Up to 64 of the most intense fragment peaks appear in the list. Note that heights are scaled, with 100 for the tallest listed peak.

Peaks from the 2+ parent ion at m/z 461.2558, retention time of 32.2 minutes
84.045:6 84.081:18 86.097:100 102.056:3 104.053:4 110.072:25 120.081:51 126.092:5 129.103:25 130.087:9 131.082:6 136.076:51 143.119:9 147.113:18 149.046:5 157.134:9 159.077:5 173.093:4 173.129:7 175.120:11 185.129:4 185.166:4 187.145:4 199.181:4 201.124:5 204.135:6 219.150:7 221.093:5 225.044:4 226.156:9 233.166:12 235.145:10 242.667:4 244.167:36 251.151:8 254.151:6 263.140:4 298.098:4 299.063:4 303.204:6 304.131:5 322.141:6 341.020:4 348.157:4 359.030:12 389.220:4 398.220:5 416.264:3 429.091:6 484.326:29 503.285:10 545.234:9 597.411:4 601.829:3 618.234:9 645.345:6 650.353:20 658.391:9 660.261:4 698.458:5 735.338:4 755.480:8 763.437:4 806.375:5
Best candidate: ASIFAEVGK (near certain)
Monoisotopic mass: 920.4967 Da; Error: +0.3 ppm; Intensity explained: 48%; Precursor neutral mass: 920.497 Da
Fragment matches:
84.045 6 immonium E-H2O
84.081 18 immonium K-NH3
86.097 100 immonium L/I
102.056 3 immonium E
104.053 4 none
110.072 25 none
120.081 51 immonium F
126.092 5 none
129.103 25 y(1)-H2O
130.087 9 y(1)-NH3
131.082 6 a(2)
136.076 51 none
143.119 9 none
147.113 18 y(1)
149.046 5 none
157.134 9 none
159.077 5 b(2)
173.093 4 none
173.129 7 none
175.120 11 none
185.129 4 none
185.166 4 none
187.145 4 none
199.181 4 none
201.124 5 none
204.135 6 y(2)
219.150 7 none
221.093 5 none
225.044 4 none
226.156 9 none
233.166 12 none
235.145 10 none
242.667 4 none
244.167 36 a(3)
251.151 8 none
254.151 6 b(3)-H2O
263.140 4 none
298.098 4 none
299.063 4 none
303.204 6 y(3)
304.131 5 none
322.141 6 none
341.020 4 none
348.157 4 int FAE
359.030 12 none
389.220 4 none
398.220 5 none
416.264 3 none
429.091 6 none
484.326 29 none
503.285 10 y(5)
545.234 9 none
597.411 4 none
601.829 3 none
618.234 9 none
645.345 6 none
650.353 20 y(6)
658.391 9 none
660.261 4 none
698.458 5 none
735.338 4 none
755.480 8 none
763.437 4 y(7)
806.375 5 none
Further peaks fit a co-eluting peptide: YGTLPLVR (2+), giving y(1) 175.12, b(2) 221.09, b(3) 322.14, y(4) 484.33, y(5) 597.41, y(6) 698.46, y(7) 755.48

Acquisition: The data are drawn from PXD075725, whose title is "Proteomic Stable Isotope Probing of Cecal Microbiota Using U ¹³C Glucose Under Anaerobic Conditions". Proteomic stable isotope probing was used to identify active members of mouse cecal microbiota that assimilate carbon from glucose. Cecal microbiota were incubated anaerobically in deoxygenated M9 medium with 100% U-13C glucose, and proteins were analysed by metaproteomics to measure 13C incorporation. The sample: organism: mouse cecal microbiota; treatment: 100% U-13C glucose labelling; medium: deoxygenated M9 medium with 0.3 g/L sodium thioglycolate; setting: anaerobic incubation. Protease: trypsin. MS/MS on Orbitrap Fusion Lumos, fragmentation by HCD.